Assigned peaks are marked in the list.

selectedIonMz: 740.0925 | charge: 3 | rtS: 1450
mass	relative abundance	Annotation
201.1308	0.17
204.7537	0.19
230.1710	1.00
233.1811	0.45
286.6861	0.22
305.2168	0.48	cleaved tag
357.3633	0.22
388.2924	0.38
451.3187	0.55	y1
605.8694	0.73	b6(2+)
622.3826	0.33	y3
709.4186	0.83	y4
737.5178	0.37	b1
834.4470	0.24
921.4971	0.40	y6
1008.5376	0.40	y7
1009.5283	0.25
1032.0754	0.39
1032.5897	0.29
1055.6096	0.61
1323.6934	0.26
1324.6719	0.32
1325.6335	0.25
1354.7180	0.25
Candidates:
1. [+304.2071]-K[+304.2071]LSSADSPDSGNK[+304.2071] - 99%
Modifications: a TMTpro tag on the N-terminus, a TMTpro tag on K1 and a TMTpro tag on K13
Mass error: +6.0 ppm
Intensity explained: 43%
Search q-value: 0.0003
Measured neutral mass: 2217.256 Da
Order taken from the database: L2-D6, P8-D9, G11-N12

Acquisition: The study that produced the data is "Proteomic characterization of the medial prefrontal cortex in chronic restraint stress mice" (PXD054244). The biological source of the sample is Mus musculus. Recorded for this sample: material: medial prefrontal cortex. The proteins underwent trypsin digestion. Spectra were acquired on Orbitrap Fusion Lumos.